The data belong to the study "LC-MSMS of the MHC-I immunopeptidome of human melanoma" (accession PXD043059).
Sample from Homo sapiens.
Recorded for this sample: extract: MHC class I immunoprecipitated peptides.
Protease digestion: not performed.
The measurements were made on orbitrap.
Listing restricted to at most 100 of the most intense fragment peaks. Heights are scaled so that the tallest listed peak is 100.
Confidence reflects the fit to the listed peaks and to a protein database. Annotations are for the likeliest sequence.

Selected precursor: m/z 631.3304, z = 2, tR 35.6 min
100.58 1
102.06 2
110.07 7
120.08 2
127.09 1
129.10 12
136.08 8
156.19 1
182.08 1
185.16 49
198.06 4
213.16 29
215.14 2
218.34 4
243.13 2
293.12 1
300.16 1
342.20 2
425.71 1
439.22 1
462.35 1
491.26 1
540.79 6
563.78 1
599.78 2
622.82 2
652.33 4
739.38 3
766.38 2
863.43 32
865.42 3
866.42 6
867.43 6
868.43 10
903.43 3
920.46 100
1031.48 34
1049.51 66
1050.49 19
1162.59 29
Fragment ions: [(182.08, "y1 +Y"), (439.22, "y3 +KE"), (652.33, "y5 +GR"), (766.38, "y6 +N"), (863.43, "y7 +P"), (920.46, "y8 +G"), (1049.51, "y9 +E"), (1162.59, "y10 +L"), (213.16, "b2 +VL"), (342.20, "b3 +E"), (540.79, "b10++"), (293.12, "y2-H2O"), (903.43, "y8-NH3"), (1031.48, "y9-H2O"), (185.16, "a2"), (622.82, "precursor-NH3++"), (215.14, "internal LE-CO"), (243.13, "internal LE"), (102.06, "immonium E"), (136.08, "immonium Y")]
Likeliest peptide: VLEGPNGRKEY (very strong)
Modified residues: none
Molecular formula: C55H88N16O18
Calculated monoisotopic mass: 1260.6463 Da
Matched intensity: 81%
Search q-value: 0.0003
Species: Homo sapiens
Order not shown by the fragments: G7-R8, K9-E10